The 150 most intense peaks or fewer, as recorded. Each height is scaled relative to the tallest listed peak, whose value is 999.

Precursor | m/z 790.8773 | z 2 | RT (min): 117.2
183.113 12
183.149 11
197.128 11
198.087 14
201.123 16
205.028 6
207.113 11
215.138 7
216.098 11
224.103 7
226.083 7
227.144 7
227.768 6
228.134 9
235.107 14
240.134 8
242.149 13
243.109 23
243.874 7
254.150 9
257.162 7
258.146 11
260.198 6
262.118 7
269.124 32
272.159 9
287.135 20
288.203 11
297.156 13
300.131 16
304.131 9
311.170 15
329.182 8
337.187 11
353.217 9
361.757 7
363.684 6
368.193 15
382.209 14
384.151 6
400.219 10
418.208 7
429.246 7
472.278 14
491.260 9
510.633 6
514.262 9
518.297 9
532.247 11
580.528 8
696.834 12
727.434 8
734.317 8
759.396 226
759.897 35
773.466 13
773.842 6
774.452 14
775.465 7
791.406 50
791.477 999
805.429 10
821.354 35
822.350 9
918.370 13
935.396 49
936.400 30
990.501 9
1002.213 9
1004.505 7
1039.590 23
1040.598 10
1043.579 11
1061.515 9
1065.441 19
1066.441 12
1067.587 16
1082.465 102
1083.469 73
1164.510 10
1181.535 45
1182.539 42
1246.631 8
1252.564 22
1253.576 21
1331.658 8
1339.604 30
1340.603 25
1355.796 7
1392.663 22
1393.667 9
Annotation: y3 +NER = 418.208; y4 +N = 532.247; y5 +W[Oxidation] = 734.317; y6 +S = 821.354; y7 +N = 935.396; y8 +F = 1082.465; y9 +V = 1181.535; y10 +A = 1252.564; y11 +S = 1339.604; b3 +GAI = 242.149; b4 +S = 329.182; b5 +A = 400.219; y2-NH3 = 287.135; y7-NH3 = 918.370; y8-NH3 = 1065.441; y9-NH3 = 1164.510; b4-H2O = 311.170; b5-H2O = 382.209; SAV-H2O internal = 240.134; AIS-H2O internal = 254.150; SAV internal = 258.146; AIS internal = 272.159; y6 M+1 = 822.350; y7 M+1 = 936.400; y8-NH3 M+1 = 1066.441; y8 M+1 = 1083.469; y9 M+1 = 1182.539; y10 M+1 = 1253.576; y11 M+1 = 1340.603
Hits:
- GAISAVFNSW[Oxidation]NNER (probable)
PTMs: oxidation on W10
Molecular formula: C68H101N21O23
Precursor error: +1.3 ppm
Bond coverage: 9 of 13
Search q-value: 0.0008
Organism: Chlorobaculum tepidum
Neutral mass: 1579.740 Da

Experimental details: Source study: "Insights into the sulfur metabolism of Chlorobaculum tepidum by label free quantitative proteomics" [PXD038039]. The analysed material came from Chlorobaculum tepidum TLS. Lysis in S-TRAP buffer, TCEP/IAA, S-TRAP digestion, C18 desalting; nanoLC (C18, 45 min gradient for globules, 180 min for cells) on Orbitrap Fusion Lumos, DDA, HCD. Sample details: material: whole cell lysate; time: 40 hours post incubation. Cleavage enzyme: trypsin. Fragmentation | HCD.